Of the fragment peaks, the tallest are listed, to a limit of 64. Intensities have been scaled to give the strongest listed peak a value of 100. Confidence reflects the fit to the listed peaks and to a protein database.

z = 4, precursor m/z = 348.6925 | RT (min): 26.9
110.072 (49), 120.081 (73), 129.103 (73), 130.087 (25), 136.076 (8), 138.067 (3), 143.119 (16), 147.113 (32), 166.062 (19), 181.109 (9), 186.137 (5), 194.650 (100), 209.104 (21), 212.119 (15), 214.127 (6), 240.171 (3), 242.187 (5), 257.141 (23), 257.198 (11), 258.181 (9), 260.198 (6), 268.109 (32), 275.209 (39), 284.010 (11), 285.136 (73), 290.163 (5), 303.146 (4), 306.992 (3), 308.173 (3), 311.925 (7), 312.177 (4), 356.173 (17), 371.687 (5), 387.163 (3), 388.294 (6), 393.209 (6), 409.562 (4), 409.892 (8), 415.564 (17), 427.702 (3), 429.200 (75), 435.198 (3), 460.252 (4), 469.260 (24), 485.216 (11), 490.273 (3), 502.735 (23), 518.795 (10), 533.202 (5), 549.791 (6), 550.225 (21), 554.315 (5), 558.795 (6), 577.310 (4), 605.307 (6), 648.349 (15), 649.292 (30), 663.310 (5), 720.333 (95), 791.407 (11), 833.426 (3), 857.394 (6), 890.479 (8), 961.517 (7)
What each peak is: 147.11 (y_1), 275.21 (y_2), 388.29 (y_3), 194.65 (y_3^2), 469.26 (y_7^2), 518.80 (y_8^2), 554.32 (y_9^2), 415.56 (y_10^3), 311.93 (y_10^4), 285.14 (b_2), 356.17 (b_3), 502.74 (b_8^2), 129.10 (y_1-18), 130.09 (y_1-17), 257.20 (y_2-18), 258.18 (y_2-17), 186.14 (y_3-17^2), 460.25 (y_7-18^2), 257.14 (a_2), 181.11 (internal HA-28), 209.10 (internal HA), 242.19 (internal LK), 308.17 (internal HAV), 387.16 (internal RDD), 435.20 (internal YRD), 550.23 (internal YRDD), 110.07 (Imm-H), 120.08 (Imm-F), 136.08 (Imm-Y), 312.18 (y_10^4 13C)
Putative peptide: FHAVYRDDLKK [0.99]
Modifications: none | Calculated monoisotopic mass: 1390.7357 Da | Intensity explained: 61% | Bonds covered: 7 of 10 | Taxon: Homo sapiens | Residues the ladder does not order: Y5-D8

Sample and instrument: Species sampled: Homo sapiens. Tandem mass spectra were obtained by HCD.